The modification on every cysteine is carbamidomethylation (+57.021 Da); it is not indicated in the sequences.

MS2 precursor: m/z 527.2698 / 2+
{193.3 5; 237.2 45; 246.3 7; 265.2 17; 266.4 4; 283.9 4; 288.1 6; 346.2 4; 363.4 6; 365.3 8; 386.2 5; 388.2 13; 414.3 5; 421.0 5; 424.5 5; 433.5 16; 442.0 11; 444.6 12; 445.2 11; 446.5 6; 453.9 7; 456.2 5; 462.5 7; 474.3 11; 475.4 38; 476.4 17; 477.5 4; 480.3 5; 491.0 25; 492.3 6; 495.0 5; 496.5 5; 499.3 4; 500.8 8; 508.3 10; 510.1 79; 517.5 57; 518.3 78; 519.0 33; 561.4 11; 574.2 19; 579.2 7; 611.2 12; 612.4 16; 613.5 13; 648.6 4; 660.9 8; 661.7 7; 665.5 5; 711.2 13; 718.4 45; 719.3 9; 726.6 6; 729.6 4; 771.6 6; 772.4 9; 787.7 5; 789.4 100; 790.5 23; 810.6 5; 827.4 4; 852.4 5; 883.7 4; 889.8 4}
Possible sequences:
* TYAGSVSVNR, 99%
Modified residues: none
Formula: C44H72N14O16
Theoretical neutral mass: 1052.5251 Da
Error: -0.0 ppm
Matched intensity: 43%
Measured neutral mass: 1052.525 Da
Order not shown by the fragments: T1-Y2, G4-S5, V8-R10
Ions assigned:
- 388.2: y3
- 475.4: y4
- 574.2: y5
- 718.4: y7
- 789.4: y8
- 265.2: b2
- 480.3: b5
- 579.2: b6
- 772.4: y8-NH3
- 237.2: a2
- 518.3: prec-H2O(2+)
- 719.3: y7 M+1
- 790.5: y8 M+1

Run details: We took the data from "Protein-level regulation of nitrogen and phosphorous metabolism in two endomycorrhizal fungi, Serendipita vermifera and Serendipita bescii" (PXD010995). The sample material stems from Serendipita vermifera MAFF 305830. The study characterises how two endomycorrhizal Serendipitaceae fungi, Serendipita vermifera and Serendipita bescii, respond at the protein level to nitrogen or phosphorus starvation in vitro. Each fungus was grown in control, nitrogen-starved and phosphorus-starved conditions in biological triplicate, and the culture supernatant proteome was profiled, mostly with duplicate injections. Sample conditions: method: 2D LC-MS/MS, LTQ Orbitrap. Protein digestion was performed with trypsin. MS2 resolution: low (0.5 m/z tolerance).